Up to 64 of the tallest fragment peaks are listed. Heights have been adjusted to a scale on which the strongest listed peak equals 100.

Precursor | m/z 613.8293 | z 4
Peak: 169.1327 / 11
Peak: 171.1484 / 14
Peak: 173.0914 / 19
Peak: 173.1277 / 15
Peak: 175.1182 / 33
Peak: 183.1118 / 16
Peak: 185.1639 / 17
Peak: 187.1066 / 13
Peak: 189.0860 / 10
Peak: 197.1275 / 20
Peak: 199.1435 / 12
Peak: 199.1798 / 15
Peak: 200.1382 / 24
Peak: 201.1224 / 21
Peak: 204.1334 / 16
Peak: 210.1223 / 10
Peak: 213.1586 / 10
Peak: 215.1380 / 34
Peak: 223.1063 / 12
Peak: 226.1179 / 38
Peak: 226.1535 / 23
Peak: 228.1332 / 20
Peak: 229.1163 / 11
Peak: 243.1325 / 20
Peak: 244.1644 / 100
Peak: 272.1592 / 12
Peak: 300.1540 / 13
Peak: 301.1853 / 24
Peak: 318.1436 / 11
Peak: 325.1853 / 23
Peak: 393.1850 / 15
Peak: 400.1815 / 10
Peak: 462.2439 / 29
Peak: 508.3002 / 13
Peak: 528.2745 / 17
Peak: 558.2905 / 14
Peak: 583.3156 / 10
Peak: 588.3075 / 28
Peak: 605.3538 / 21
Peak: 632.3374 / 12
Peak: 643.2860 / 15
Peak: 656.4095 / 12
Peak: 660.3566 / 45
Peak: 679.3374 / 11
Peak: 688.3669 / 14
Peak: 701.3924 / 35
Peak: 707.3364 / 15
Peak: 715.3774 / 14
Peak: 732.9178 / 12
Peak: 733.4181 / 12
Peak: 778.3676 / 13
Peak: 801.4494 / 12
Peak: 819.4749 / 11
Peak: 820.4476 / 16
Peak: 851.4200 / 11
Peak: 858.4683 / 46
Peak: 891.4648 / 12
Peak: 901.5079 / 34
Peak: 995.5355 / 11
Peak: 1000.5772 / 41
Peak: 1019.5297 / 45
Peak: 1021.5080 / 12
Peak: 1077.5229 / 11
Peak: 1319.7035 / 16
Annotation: {"a2": 215.1380, "y2-H2O": 226.1535, "internal GVA": 228.1332, "b2": 243.1325, "y2": 244.1644, "internal PQV": 325.1853, "internal PQVH": 462.2439, "b11-H2O++": 558.2905, "y11++": 660.3566, "y7": 858.4683, "y8": 995.5355, "y11": 1319.7035}
Peptide call: IESYKDGGVAIPQVHPVVFD[Carbamidomethyl]PK (outside chance, 25%); else IESYKDGGVAIPQVH[Carbamidomethyl]PVVFDPK (outside chance, 10%); else something unlisted (favoured, 65%)
Same sequence; the site is what is uncertain.

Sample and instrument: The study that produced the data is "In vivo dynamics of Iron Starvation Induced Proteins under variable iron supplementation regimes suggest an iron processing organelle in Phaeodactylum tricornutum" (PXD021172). The sample analysed here came from Phaeodactylum tricornutum. Cleavage enzyme: trypsin. Note that the instrument was Q Exactive Plus.